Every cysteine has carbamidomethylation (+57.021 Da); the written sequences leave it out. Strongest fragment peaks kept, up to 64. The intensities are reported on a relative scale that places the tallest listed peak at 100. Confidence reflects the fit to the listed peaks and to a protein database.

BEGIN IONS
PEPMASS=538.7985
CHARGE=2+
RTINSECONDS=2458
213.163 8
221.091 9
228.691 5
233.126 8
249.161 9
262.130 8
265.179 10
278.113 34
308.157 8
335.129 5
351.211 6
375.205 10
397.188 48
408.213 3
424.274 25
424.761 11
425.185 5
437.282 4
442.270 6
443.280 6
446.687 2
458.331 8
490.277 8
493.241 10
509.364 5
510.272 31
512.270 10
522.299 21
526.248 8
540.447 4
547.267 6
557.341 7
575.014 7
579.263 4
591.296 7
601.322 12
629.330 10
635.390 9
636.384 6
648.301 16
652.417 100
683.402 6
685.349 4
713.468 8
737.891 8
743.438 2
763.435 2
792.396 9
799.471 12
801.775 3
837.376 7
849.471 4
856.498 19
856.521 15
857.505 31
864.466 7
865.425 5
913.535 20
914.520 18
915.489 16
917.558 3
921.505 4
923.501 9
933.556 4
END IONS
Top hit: YGGFLPGIRP
Certainty: secure, 98%
Modified residues: none
Formula: C52H77N13O12
Error: +0.9 ppm
From protein: Protein translocase subunit SecY (secY, A0A0H3C710)
Position in protein: 355-364
Stretches of unproven order: L5-P6, G7-P10
Marked peaks: b2 (221.091), b3 (278.113), a4 (397.188), b4 (425.185), y4 (442.270), y5-NH3 (522.299), y6-NH3 (635.390), y6 (652.417), y7 (799.471), y8 (856.498), y9 (913.535)

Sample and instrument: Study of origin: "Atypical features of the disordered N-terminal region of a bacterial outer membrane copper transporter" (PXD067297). Material from Caulobacter vibrioides NA1000 was analysed. Experimental condition: strain: NA1000; medium: PYE. Proteins were subjected to digestion with trypsin. Data acquired on timsTOF Pro.